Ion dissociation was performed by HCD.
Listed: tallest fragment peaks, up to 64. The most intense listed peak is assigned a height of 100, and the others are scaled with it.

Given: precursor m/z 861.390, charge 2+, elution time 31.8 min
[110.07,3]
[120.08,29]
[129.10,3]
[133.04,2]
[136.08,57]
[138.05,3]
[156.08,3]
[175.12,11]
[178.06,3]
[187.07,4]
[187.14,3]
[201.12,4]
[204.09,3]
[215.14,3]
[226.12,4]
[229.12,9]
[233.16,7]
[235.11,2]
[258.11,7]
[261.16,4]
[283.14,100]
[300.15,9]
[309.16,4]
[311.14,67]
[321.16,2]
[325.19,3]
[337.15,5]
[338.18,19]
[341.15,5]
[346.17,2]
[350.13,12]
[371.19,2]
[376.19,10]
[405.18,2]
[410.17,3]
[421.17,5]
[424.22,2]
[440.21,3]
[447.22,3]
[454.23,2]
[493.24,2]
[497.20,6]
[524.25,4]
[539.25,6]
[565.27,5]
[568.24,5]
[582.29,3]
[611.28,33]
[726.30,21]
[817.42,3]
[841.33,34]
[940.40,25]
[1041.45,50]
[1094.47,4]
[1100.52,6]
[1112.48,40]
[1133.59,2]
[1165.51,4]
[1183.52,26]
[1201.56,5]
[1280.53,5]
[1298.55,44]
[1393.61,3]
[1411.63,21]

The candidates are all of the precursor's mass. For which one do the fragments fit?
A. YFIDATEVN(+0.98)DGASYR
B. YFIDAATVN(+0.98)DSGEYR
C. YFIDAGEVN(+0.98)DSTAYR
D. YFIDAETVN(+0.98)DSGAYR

Answer B: YFIDAATVN(+0.98)DSGEYR. The b and y ions that match come to 9 for A, 16 for B, 9 for C and 9 for D.

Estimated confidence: 99%
Explained peaks:
  120.08 imm F
  136.08 imm Y
  175.12 y1
  187.07 internal DA
  201.12 internal TV
  229.12 internal ID
  233.16 internal FI-CO
  258.11 internal DAA
  261.16 internal FI
  283.14 a2
  300.15 internal IDA
  311.14 b2
  321.16 y2-NH3
  338.18 y2
  350.13 internal GEY
  371.19 internal IDAA
  376.19 internal FID
  421.17 y7(2+)
  424.22 b3
  447.22 internal FIDA
  524.25 y4
  539.25 b4
  611.28 y5
  726.30 y6
  841.33 y7
  940.40 y8
  1041.45 y9
  1094.47 b10-NH3
  1112.48 y10
  1165.51 y11-H2O
  1183.52 y11
  1280.53 y12-H2O
  1298.55 y12
  1393.61 y13-H2O
  1411.63 y13